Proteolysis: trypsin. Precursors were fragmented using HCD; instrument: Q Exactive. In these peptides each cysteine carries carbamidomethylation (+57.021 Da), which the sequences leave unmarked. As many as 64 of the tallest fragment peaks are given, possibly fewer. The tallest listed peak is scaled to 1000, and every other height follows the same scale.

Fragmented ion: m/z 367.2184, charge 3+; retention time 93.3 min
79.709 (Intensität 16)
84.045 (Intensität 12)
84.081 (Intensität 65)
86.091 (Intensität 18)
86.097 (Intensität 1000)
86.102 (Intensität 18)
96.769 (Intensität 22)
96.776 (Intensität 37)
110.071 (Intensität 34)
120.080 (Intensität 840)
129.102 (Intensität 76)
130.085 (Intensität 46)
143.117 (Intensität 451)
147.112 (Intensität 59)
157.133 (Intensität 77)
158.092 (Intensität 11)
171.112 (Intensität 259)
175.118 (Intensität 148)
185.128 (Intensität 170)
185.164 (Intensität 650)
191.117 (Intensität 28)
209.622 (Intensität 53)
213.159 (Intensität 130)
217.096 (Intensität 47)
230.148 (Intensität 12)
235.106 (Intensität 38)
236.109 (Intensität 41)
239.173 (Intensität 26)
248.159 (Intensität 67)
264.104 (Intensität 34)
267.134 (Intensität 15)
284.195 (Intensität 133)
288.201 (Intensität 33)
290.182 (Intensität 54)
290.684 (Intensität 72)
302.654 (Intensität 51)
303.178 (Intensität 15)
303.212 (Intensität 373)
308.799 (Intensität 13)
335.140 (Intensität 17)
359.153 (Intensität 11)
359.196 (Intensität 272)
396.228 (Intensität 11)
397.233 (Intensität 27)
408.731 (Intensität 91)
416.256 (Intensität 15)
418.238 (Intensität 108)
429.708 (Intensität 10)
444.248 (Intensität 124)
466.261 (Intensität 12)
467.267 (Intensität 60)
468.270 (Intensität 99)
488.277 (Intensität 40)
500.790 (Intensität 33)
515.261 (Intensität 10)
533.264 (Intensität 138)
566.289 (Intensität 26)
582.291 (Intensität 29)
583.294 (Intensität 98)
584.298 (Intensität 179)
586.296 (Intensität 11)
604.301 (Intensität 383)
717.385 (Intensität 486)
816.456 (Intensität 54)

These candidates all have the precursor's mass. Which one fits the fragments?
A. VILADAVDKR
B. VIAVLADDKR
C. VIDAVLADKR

B (VIAVLADDKR).

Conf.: confident
Annotation: y1 = 175.118, y2 = 303.212, y3 = 418.238, y3 2+ = 209.622, y4 = 533.264, y4 2+ = 267.134, y5 = 604.301, y5 2+ = 302.654, y6 = 717.385, y6 2+ = 359.196, y7 = 816.456, y7 2+ = 408.731, y8 2+ = 444.248, y9 2+ = 500.790, b2 = 213.159, b3 = 284.195, y1-NH3 = 158.092, y5-H2O = 586.296, a2 = 185.164, int(AV-CO) = 143.117, int(IA-CO) = 157.133, int(AV) = 171.112, int(IA) = 185.128, int(DDK) = 359.153, immonium K-NH3 = 84.081, immonium L/I = 86.097